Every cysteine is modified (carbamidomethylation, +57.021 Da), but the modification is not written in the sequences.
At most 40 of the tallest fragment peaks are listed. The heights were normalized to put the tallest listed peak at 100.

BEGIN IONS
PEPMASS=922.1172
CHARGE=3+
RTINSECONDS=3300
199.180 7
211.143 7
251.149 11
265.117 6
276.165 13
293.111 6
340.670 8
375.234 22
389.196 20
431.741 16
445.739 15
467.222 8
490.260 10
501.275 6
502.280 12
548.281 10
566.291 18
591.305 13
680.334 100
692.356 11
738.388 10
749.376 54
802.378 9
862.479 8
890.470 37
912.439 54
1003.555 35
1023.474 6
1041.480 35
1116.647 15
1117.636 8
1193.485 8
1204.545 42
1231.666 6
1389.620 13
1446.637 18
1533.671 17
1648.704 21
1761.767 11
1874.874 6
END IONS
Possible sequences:
#1 HLDTVNPILIDSGGQYEYGTTDVTR (99%)
Mass error: -1.9 ppm; Cleavages seen: 20 of 24; Protein match: Xaa-Pro aminopeptidase (PHATRDRAFT_11174, B7FVG8); Position in protein: 404-428; Species: Phaeodactylum tricornutum; Neutral mass: 2763.330 Da; Order not shown by the fragments: H1-L2, D3-T4, G14-Q15, T24-R25
Interpreted peaks: 680.334 = b6 | 912.439 = y8 | 749.376 = y7 | 1204.545 = y10 | 890.470 = b8 | 1041.480 = y9 | 1003.555 = b9 | 375.234 = y3 | 1648.704 = y15 | 389.196 = b7^2 | 1446.637 = y13 | 566.291 = b5 | 1533.671 = y14 | 1116.647 = b10 | 445.739 = b8^2 | 1389.620 = y12 | 276.165 = y2 | 591.305 = y5 | 502.280 = b9^2 | 692.356 = y6 | 251.149 = b2 | 548.281 = b5-18 | 490.260 = y4 | 467.222 = b4 | 340.670 = b6^2 | 862.479 = a8 | 211.143 = internal-PI | 1874.874 = y17 | 1231.666 = b11 | 293.111 = internal-YE | 1023.474 = y9-18 | 265.117 = internal-YE-28

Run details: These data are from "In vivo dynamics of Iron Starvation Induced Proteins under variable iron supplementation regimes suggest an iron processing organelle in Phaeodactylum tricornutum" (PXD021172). Derived from Phaeodactylum tricornutum. Digestion: trypsin. Instrument: Q Exactive Plus.